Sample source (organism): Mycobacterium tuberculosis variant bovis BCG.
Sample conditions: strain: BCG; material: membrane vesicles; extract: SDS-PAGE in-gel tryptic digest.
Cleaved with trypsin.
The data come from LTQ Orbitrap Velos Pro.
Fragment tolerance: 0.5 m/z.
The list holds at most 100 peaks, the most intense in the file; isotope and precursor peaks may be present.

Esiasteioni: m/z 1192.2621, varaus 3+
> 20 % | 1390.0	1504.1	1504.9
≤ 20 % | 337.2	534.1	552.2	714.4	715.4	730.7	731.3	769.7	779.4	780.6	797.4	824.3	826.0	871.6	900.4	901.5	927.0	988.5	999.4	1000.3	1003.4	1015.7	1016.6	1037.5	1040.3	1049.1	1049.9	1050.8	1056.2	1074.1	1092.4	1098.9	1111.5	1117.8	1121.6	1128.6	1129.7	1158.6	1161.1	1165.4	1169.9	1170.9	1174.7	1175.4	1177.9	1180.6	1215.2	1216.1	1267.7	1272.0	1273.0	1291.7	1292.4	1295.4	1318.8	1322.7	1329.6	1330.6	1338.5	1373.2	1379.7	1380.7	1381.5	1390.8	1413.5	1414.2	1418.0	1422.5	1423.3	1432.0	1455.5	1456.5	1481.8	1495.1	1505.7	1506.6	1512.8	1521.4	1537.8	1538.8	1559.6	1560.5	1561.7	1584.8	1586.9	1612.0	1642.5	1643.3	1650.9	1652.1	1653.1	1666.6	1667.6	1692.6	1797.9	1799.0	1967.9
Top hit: QPQSQPMPVEEQVVSIFLGTGGHLDSVPVEDVR
How sure: secure, 99%
Close rivals: nothing close
Monoisotopic mass: 3573.7773 Da
Share of listed intensity explained: 43%
Cleavages seen: 11 of 32
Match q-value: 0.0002
Stretches of unproven order: Q1-Q5, P8-V9, E10-V13, V14-F17, G19-H23, S26-V27, P28-R33
Ions assigned: y28^2+ (1504.1), y26^2+ (1390.0), b27-H2O^2+ (1422.5), y6 (714.4), y10 (1128.6), y8 (900.4), y6 13C (715.4), y15 13C (1538.8), y26^3+ (927.0), y9 (1015.7), y24^2+ (1291.7), y15 (1537.8), y16 (1650.9), b5-NH3 (552.2), y27^2+ (1455.5), b23-H2O^2+ (1215.2), y20^2+ (1049.1), b25^2+ (1338.5), y16^2+ (826.0), y8 13C (901.5), y10 13C (1129.7), y9 13C (1016.6)